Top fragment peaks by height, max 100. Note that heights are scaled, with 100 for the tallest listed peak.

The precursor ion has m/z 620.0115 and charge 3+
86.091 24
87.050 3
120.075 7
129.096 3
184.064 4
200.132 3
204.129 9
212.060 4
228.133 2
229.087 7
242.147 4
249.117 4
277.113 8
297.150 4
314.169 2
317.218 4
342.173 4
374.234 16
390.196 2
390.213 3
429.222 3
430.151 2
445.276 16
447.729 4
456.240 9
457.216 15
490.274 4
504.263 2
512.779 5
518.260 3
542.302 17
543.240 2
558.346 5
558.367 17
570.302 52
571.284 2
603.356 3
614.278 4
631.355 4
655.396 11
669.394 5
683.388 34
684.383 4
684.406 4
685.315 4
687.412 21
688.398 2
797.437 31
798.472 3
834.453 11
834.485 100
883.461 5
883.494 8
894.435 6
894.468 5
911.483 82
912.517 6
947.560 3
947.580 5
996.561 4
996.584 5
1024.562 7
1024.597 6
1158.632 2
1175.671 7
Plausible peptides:
* DRANLINNIFELAGLGK (0.99)
Calculated monoisotopic mass: 1857.0108 Da; Mass error: +1.0 ppm; Intensity explained: 67%; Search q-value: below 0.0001; Organism: Homo sapiens; Precursor neutral mass: 1857.013 Da; Order not fixed by the main ion series: D1-N4, L15-K17
Peak identities: 317.218 [y3]; 374.234 [y4]; 390.213 [b7-H2O²⁺]; 429.222 [a4]; 445.276 [y5]; 447.729 [b8-NH3²⁺]; 456.240 [b8²⁺]; 457.216 [b4]; 504.263 [b9-NH3²⁺]; 512.779 [b9²⁺]; 558.367 [y6]; 570.302 [b5]; 655.396 [a6]; 669.394 [y7-H2O]; 683.388 [b6]; 687.412 [y7]; 797.437 [b7]; 834.485 [y8]; 894.435 [b8-NH3]; 911.483 [b8]; 947.560 [y9]; 996.561 [a9]; 1024.562 [b9]; 1158.632 [y11-NH3]

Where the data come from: Species of origin: Homo sapiens. The sample: strain: TIG-120; material: dermal fibroblast cells. Proteolysis was carried out with trypsin. The peptides were measured on TripleTOF 5600.